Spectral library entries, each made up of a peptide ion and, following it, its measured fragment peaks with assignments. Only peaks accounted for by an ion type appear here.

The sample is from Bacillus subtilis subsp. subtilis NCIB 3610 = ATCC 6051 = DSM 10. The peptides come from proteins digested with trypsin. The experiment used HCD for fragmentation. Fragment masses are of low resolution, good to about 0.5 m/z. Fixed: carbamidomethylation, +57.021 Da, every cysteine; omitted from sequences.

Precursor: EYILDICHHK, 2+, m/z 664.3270
- 265.07=100.0 a2
- 275.08=22.3 b2-H2O
- 284.16=24.6 y2
- 293.17=78.0 b2
- 347.59=6.1 y5++
- 388.14=18.4 b3-H2O
- 403.07=7.8 y3-H2O
- 406.12=17.9 b3
- 421.30=21.0 y3
- 422.32=7.8 y3 13C
- 461.63=16.3 y7++
- 491.15=7.3 a4
- 518.26=13.1 y8++
- 581.18=18.5 y4
- 599.87=7.8 y9++
- 606.17=6.1 a5
- 655.42=21.4 parent-H2O++
- 694.37=26.1 y5
- 809.27=44.0 y6
- 810.29=15.2 y6 13C
- 922.37=47.0 y7
- 923.42=13.3 y7 13C
- 1035.44=17.0 y8
- 1036.40=11.0 y8 13C
Confidence: secure, 99%